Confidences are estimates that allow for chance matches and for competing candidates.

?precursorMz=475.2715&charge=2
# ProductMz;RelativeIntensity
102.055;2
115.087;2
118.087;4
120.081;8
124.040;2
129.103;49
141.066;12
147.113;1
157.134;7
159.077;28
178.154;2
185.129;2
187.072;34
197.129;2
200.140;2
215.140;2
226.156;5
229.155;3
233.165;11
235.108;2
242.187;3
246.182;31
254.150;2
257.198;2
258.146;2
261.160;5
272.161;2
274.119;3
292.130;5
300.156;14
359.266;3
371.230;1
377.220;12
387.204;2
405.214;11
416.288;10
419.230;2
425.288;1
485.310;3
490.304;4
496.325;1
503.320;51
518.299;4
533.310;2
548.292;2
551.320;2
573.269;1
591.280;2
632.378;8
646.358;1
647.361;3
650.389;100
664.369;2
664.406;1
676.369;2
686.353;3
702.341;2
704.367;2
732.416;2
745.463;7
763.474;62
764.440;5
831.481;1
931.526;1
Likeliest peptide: GEIFSGIKV
Posterior probability: 99%
Calculated mass: 948.5280 Da
Mass error: +0.4 ppm
Explained intensity: 75%
Bonds covered: 7 of 8
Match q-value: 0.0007
Observed mass: 948.528 Da
Labelled peaks:
| m/z | ion |
|---|---|
| 102.06 | imm(E) |
| 118.09 | y1 |
| 120.08 | imm(F) |
| 159.08 | a2 |
| 187.07 | b2 |
| 229.16 | y2-NH3 |
| 233.17 | IF-CO internal |
| 235.11 | FS internal |
| 242.19 | IK internal |
| 246.18 | y2 |
| 258.15 | SGI internal |
| 261.16 | IF internal |
| 272.16 | a3 |
| 274.12 | FSG-H2O internal |
| 292.13 | FSG internal |
| 300.16 | b3 |
| 359.27 | y3 |
| 405.21 | IFSG internal |
| 416.29 | y4 |
| 485.31 | y5-H2O |
| 503.32 | y5 |
| 573.27 | b6-H2O |
| 591.28 | b6 |
| 632.38 | y6-H2O |
| 650.39 | y6 |
| 676.37 | a7 |
| 686.35 | b7-H2O |
| 704.37 | b7 |
| 745.46 | y7-H2O |
| 763.47 | y7 |

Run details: The sample comes from Homo sapiens. Sample details: strain: ECN90 beta-cell line; material: pancreatic beta cells; treatment: interferon-alpha; fraction: odd HPLC fractions pool. Protease digestion: not performed. The instrument used was Q Exactive HF.